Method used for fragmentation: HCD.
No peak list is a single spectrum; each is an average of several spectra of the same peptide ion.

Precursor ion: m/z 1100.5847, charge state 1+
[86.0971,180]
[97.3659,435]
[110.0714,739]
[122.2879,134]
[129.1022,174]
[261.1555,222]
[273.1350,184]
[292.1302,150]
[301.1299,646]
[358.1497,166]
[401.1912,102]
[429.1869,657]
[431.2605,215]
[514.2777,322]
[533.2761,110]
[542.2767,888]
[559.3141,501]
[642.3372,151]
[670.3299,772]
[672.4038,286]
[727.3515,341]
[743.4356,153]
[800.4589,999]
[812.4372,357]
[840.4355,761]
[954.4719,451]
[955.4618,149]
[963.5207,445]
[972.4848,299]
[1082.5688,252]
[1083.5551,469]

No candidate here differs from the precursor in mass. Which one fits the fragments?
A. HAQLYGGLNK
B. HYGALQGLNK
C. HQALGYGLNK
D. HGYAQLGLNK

Option B. The counts of b and y ions that match are 7 for A, 15 for B, 7 for C and 11 for D.

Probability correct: 0.99
Peaks accounted for: 261.1555 y2 | 431.2605 y4 | 559.3141 y5 | 672.4038 y6 | 743.4356 y7 | 800.4589 y8 | 963.5207 y9 | 301.1299 b2 | 358.1497 b3 | 429.1869 b4 | 542.2767 b5 | 670.3299 b6 | 727.3515 b7 | 840.4355 b8 | 954.4719 b9 | 129.1022 y1-H2O | 273.1350 a2 | 401.1912 a4 | 514.2777 a5 | 642.3372 a6 | 812.4372 a8 | 1082.5688 parent-H2O | 1083.5551 parent-NH3 | 292.1302 internal YGA | 86.0971 immonium L/I | 110.0714 immonium H | 955.4618 b9+i